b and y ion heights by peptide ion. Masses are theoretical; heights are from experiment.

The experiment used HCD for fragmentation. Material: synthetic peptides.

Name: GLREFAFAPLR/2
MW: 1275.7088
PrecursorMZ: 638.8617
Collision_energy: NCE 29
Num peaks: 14
171.11 25 b2+
175.12 100 y1+
288.20 14 y2+
327.21 20 b3+
385.26 19 y3+
456.29 14 y4+
495.26 5 b9++
553.81 11 y9++
603.36 18 y5+
674.40 29 y6+
821.47 36 y7+
892.47 45 b8+
950.51 28 y8+
1102.60 22 b10+

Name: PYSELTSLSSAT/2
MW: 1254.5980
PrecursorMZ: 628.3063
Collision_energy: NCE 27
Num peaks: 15
120.07 100 y1+
191.10 59 y2+
261.12 61 b2+
278.13 11 y3+
348.16 33 b3+
365.17 28 y4+
477.20 49 b4+
565.28 11 y6+
590.28 55 b5+
666.33 7 y7+
691.33 54 b6+
778.36 78 b7+
891.45 24 b8+
978.48 26 b9+
1065.51 6 b10+

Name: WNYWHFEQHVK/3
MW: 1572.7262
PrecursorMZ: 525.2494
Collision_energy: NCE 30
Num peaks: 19
147.11 49 y1+
246.18 37 y2+
301.13 17 b2+
383.24 22 y3+
394.21 10 y6++
462.74 79 y7++
464.19 13 b3+
511.30 18 y4+
555.78 52 y8++
637.31 56 y9++
640.34 37 y5+
650.27 2 b4+
664.78 2 b9++
694.33 100 y10++
714.32 33 b10++
787.41 80 y6+
924.47 53 y7+
1063.44 2 b7+
1110.55 12 y8+

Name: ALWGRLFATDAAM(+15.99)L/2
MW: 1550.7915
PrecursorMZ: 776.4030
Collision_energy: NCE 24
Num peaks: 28
185.13 5 b2+
279.14 100 y2+
350.17 32 y3+
371.21 3 b3+
421.21 12 y4+
428.23 1 b4+
536.24 16 y5+
566.30 18 b10++
584.33 5 b5+
601.82 51 b11++
637.34 64 b12++
684.34 20 y12++
697.41 13 b6+
708.32 19 y7+
710.86 63 b13++
740.88 1 y13++
844.48 39 b7+
855.39 6 y8+
915.52 31 b8+
968.48 1 y9+
1016.57 24 b9+
1124.58 1 y10+
1131.59 20 b10+
1181.60 9 y11+
1202.63 33 b11+
1273.67 74 b12+
1367.68 4 y12+
1420.70 3 b13+

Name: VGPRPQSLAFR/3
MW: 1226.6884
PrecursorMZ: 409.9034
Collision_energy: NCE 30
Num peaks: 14
157.10 6 b2+
175.12 6 y1+
322.19 3 y2+
393.22 11 y3+
409.73 2 y7++
487.78 2 y8++
506.31 3 y4+
527.30 2 b10++
536.31 49 y9++
564.82 100 y10++
593.34 5 y5+
721.40 1 y6+
722.39 3 b7+
818.45 12 y7+

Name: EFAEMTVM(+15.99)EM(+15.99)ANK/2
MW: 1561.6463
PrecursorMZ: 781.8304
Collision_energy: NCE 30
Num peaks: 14
147.11 12 y1+
261.16 26 y2+
277.12 63 b2+
332.19 12 y3+
348.16 50 b3+
477.20 34 b4+
479.23 13 y4+
608.27 30 y5+
755.31 78 y6+
854.37 49 y7+
955.42 100 y8+
1086.46 74 y9+
1215.51 38 y10+
1286.54 31 y11+

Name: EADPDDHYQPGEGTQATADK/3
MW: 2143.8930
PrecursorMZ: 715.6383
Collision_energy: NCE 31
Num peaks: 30
147.11 15 y1+
201.09 13 b2+
262.14 20 y2+
316.11 6 b3+
317.16 1 y6++
333.18 20 y3+
367.69 2 y7++
396.20 1 y8++
434.22 28 y4+
505.26 31 y5+
528.19 2 b5+
536.20 2 b9++
537.76 71 y11++
633.32 18 y6+
751.85 4 y14++
780.28 3 b7+
791.39 62 y8+
809.36 4 y15++
866.87 5 y16++
915.40 43 y17++
920.43 22 y9+
943.34 16 b8+
972.91 13 y18++
977.45 40 y10+
1008.43 3 y19++
1071.40 12 b9+
1074.51 100 y11+
1202.56 3 y12+
1225.48 1 b11+
1365.63 5 y13+

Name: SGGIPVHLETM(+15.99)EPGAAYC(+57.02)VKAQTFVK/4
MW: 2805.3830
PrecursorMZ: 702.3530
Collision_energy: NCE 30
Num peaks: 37
145.06 17 b2+
147.11 16 y1+
197.13 2 y3++
202.08 55 b3+
246.18 9 y2+
315.17 26 b4+
393.25 2 y3+
411.25 2 y7++
460.78 2 y8++
494.30 5 y4+
513.94 27 y14+++
540.80 7 y9++
622.33 16 y10++
634.30 2 b12++
648.35 3 b7+
657.85 11 y11++
693.39 24 y6+
721.88 22 y13++
766.04 27 y20+++
770.40 100 y14++
799.06 4 y21+++
821.49 16 y7+
831.42 67 y22+++
834.92 9 y15++
888.12 4 y24+++
890.47 9 b9+
907.12 2 y25+++
908.44 6 y16++
958.97 7 y17++
991.52 9 b10+
1023.49 9 y18++
1080.03 9 y19++
1080.59 22 y9+
1148.56 3 y20++
1243.65 11 y10+
1267.60 6 b12+
1314.69 5 y11+

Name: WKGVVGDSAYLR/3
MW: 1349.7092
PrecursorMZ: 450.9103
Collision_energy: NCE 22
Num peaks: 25
158.09 1 b2++
175.12 5 y1+
226.14 6 y3++
261.66 3 y4++
285.67 2 b5++
288.20 14 y2+
305.17 9 y5++
315.18 3 b2+
362.68 2 y6++
371.70 8 b7++
372.20 2 b3+
415.21 6 b8++
440.73 2 y8++
451.27 100 y3+
471.27 9 b4+
522.30 28 y4+
570.34 8 b5+
582.82 4 y11++
609.34 23 y5+
627.36 4 b6+
724.36 7 y6+
742.39 11 b7+
781.38 12 y7+
829.42 6 b8+
900.46 3 b9+

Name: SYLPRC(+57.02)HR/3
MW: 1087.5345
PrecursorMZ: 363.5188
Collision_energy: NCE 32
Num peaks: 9
175.12 68 y1+
251.10 15 b2+
312.18 6 y2+
314.66 5 y4++
363.18 98 y5++
419.73 100 y6++
472.21 16 y3+
501.26 25 y7++
725.36 2 y5+

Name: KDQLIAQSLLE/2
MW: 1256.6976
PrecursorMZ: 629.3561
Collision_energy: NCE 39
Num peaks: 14
148.06 92 y1+
244.13 24 b2+
261.14 100 y2+
299.68 6 b5++
335.20 7 b6++
372.19 15 b3+
374.23 3 y3+
442.75 11 b8++
485.27 37 b4+
598.36 81 b5+
669.39 39 b6+
797.45 22 b7+
884.48 47 b8+
997.57 18 b9+

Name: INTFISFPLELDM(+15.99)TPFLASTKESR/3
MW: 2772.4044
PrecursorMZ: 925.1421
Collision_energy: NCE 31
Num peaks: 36
175.12 8 y1+
228.13 55 b2+
262.15 26 y2+
329.18 49 b3+
389.71 1 y7++
391.19 11 y3+
446.25 4 y8++
476.25 18 b4+
519.29 8 y4+
568.31 40 y10++
589.33 4 b5+
618.83 2 y11++
620.34 10 y5+
692.35 9 y12++
707.37 34 y6+
749.86 4 y13++
778.41 35 y7+
806.41 14 y14++
823.43 2 b7+
870.93 10 y15++
891.49 17 y8+
927.47 4 y16++
976.00 76 y17++
1038.56 9 y9+
1049.53 17 y18++
1093.05 17 y19++
1135.61 100 y10+
1149.59 8 y20++
1223.12 3 y21++
1236.66 22 y11+
1273.65 2 y22++
1383.69 12 y12+
1498.72 14 y13+
1611.80 9 y14+
1740.85 4 y15+
1950.98 4 y17+